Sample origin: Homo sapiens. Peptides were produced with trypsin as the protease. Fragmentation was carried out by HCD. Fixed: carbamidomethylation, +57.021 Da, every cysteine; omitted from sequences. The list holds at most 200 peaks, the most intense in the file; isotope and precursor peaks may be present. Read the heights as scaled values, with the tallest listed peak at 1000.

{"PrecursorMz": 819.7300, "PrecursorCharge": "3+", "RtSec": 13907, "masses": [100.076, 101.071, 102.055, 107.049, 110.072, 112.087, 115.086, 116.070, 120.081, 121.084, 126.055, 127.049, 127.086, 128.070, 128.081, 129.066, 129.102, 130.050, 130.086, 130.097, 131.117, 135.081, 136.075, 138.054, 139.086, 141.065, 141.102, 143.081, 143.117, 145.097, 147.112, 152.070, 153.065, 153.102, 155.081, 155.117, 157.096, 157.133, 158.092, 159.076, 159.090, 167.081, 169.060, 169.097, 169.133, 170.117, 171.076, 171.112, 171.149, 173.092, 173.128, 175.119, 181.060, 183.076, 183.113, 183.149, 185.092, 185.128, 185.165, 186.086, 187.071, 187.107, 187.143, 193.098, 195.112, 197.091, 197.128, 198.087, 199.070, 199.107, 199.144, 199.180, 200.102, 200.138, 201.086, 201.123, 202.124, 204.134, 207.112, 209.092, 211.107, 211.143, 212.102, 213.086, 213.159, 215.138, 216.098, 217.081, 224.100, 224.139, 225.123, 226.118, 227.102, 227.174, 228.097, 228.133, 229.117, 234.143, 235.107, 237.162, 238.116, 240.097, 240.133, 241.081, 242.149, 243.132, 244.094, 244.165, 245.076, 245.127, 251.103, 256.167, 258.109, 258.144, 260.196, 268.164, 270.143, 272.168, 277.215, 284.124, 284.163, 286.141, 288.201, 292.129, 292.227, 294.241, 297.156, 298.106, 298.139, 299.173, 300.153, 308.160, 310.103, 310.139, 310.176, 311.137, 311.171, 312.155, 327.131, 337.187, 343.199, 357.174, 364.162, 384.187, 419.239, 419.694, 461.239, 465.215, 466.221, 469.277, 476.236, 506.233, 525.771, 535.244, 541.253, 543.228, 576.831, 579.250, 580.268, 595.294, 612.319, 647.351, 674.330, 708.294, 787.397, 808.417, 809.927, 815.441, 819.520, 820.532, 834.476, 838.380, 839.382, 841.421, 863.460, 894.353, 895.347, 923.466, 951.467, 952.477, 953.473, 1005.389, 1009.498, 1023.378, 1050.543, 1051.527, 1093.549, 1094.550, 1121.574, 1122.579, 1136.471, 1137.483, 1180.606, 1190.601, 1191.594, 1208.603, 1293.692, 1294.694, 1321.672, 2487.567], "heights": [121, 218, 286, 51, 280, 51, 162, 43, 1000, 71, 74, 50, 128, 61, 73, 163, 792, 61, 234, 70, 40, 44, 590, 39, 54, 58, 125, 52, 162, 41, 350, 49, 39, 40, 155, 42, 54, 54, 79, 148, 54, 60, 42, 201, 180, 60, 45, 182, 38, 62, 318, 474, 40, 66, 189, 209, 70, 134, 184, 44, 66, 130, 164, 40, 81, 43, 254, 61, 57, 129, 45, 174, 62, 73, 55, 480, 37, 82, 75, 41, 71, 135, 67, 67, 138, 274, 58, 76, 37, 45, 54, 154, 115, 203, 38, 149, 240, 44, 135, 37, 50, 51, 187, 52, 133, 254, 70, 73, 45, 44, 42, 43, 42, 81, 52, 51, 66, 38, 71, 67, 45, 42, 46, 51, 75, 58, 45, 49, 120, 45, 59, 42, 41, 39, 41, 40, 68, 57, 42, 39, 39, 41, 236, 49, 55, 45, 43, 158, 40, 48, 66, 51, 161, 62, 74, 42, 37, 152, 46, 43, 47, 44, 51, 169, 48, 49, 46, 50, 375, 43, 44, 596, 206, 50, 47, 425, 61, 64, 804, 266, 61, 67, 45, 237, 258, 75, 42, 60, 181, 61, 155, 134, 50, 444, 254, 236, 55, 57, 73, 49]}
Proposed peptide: [Gln->pyro-Glu]-QCIRPAEIVASLLEGEENTCGK [99%]
Mods: cyclisation to pyroglutamate on the N-terminus | Theoretical neutral mass: 2456.1676 Da | Error: +0.2 ppm | Share of listed intensity explained: 35% | Residues whose order the peaks leave open: Q1-C2, I3-R4, P5-E7, L13-E14, G15-E16
Ions assigned: immonium Q = 101.071; immonium E = 102.055; immonium R-NH3 = 112.087; y1-H2O+ = 129.102; y1-NH3+ = 130.086; y1+ = 147.112; y2-NH3+ = 187.107; y2+ = 204.134; y4-H2O++ = 224.100; int VAS-H2O = 240.133; int VAS = 258.144; int PAE = 298.139; int LEG = 300.153; b5-NH3++ = 311.137; y3+ = 364.162; b7++ = 419.694; y4+ = 465.215; y4+ M+1 = 466.221; b8++ = 476.236; b9++ = 525.771; b4+ = 541.253; y5+ = 579.250; y6+ = 708.294; b7+ = 838.380; b7+ M+1 = 839.382; y8+ = 894.353; a8+ = 923.466; b8+ = 951.467; b8+ M+1 = 952.477; b8+ M+2 = 953.473; y9-H2O+ = 1005.389; b9+ = 1050.543; y20++ = 1093.549; b10+ = 1121.574; b10+ M+1 = 1122.579; y10+ = 1136.471; y10+ M+1 = 1137.483; a11+ = 1180.606; b11-H2O+ = 1190.601; b11-H2O+ M+1 = 1191.594; b11+ = 1208.603; a12+ = 1293.692; a12+ M+1 = 1294.694; b12+ = 1321.672